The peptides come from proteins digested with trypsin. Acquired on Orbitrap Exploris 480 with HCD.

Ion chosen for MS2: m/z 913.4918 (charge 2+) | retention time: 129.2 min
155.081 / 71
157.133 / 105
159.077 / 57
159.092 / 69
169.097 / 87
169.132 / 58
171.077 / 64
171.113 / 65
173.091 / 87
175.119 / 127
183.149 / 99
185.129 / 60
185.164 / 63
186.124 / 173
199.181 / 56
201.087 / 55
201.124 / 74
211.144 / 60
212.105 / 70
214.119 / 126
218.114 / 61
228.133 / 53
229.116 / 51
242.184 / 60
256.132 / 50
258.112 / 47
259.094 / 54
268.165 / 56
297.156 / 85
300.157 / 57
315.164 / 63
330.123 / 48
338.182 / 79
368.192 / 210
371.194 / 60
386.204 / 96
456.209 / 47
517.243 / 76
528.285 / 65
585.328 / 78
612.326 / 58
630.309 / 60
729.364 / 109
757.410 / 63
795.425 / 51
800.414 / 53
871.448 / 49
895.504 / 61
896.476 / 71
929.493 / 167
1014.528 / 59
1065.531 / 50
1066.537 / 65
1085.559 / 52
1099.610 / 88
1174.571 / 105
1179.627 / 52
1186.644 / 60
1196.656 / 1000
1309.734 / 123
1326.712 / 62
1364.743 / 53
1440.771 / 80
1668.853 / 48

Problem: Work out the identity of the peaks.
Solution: y1 at 175.119, y8 at 929.493, y10 at 1099.610, y11 at 1196.656, y12 at 1309.734, y13 at 1440.771, b2 at 214.119, b3 at 315.164, b4 at 386.204, b5 at 517.243, y11-NH3 at 1179.627, b3-H2O at 297.156, b4-H2O at 368.192, b6-H2O at 612.326, a2 at 186.124, PG internal at 155.081, GL internal at 171.113, TA internal at 173.091, LP-CO internal at 183.149, VT internal at 201.124, LP internal at 211.144, VQ internal at 228.133, LPG internal at 268.165, Imm-W at 159.092

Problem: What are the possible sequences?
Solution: NVTAMLPGLGWNVAVQR (0.99)

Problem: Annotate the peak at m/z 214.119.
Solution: m/z 214.119 corresponds to b2, i.e. the first 2 residues (NV), charge 1+.

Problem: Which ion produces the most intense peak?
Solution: The ion observed at m/z 1196.656 is y11. It represents the last 11 residues (PGLGWNVAVQR), charge 1+.

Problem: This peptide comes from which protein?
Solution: Glutathione S-transferase (gst, Q1LS12), residues 114 to 130.